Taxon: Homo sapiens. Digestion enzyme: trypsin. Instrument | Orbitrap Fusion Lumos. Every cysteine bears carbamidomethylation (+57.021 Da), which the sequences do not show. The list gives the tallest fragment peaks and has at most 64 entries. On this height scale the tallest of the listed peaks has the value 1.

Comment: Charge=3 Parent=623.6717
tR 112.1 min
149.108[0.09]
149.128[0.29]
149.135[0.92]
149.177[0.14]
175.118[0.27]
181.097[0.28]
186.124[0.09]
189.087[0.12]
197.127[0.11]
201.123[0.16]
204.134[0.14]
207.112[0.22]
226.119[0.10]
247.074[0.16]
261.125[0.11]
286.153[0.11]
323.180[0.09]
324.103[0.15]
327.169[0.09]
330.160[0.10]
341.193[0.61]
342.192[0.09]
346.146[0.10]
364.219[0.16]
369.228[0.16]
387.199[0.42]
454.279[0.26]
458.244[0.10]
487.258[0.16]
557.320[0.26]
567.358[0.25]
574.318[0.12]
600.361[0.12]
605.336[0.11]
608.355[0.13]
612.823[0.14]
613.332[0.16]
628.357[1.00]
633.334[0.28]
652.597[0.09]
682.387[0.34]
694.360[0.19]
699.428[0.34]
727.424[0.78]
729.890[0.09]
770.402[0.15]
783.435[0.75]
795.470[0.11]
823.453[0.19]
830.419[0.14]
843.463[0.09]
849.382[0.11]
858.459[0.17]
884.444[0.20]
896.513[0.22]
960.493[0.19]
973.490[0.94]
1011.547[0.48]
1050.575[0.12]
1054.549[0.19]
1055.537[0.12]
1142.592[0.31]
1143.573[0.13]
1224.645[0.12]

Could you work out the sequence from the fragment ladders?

With m/z 623.6717 and charge 3+, the precursor has a neutral mass of 1867.993 Da.

y ladder, read from the C-terminal end, beginning with water plus a proton (19.018):
y2 204.134: +185.116 = a gap consistent with G + K
y3 341.193: +137.059 = H
y4 454.279: +113.086 = L/I
y5 567.358: +113.079 = L/I
y6 682.387: +115.029 = D
y7 783.435: +101.048 = T
y8 896.513: +113.078 = L/I
y9 1011.547: +115.034 = D
y10 1142.592: +131.045 = M
Last y ion to MH+: 726.41 = a gap of unknown composition

b fragments, read from the N-terminus, starting with one proton (1.007):
b? 458.244: +457.237 = a gap of unknown composition
b? 557.320: +99.076 = V
b? 628.357: +71.037 = A
b? 727.424: +99.067 = V
b? 858.459: +131.035 = M
b? 973.490: +115.031 = D

Result: <457.237>VAVMDLTDLLH<185.116>, incomplete where a mass is shown. L is written for L/I.

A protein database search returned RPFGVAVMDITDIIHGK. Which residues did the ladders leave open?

RPFG weighs 457.244, for the gap of 457.237.
GK weighs 185.116, for the gap of 185.116.
The peptide's calculated mass is 1867.998 Da.

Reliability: 0.99
Interpreted peaks: 186.124 is y2-H2O, 204.134 is y2, 247.074 is internal MD, 323.180 is y3-H2O, 341.193 is y3, 364.219 is b7^2, 454.279 is y4, 458.244 is b4, 557.320 is b5, 567.358 is y5, 600.361 is a6, 612.823 is y11-NH3^2, 628.357 is b6, 682.387 is y6, 699.428 is a7, 727.424 is b7, 783.435 is y7, 858.459 is b8, 896.513 is y8, 973.490 is b9, 1011.547 is y9, 1142.592 is y10, 1224.645 is y11-NH3